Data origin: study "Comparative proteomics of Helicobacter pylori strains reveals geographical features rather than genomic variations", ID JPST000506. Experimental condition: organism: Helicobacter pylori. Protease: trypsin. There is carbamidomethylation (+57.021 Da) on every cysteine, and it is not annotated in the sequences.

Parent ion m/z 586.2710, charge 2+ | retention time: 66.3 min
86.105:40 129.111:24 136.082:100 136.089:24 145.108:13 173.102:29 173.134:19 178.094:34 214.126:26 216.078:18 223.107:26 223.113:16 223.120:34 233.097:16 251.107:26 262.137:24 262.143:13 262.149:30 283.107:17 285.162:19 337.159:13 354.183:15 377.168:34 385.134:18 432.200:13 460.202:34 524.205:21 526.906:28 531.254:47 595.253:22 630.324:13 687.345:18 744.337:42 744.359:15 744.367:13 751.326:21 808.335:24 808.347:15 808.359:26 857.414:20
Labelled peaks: 223.11 -> a(2); 251.11 -> b(2); 262.14 -> y(2); 377.17 -> y(3); 460.20 -> y(4)-CH4SO; 524.21 -> y(4); 630.32 -> b(7)-H2O; 751.33 -> y(7); 808.35 -> y(8)
Proposed peptides: {"YSLGGVAM[Oxidation]DDK": "about even", "YSLGGVSMDDK": "less likely"}
More than one sequence is compatible with the scan.
Neutral mass: 1170.527 Da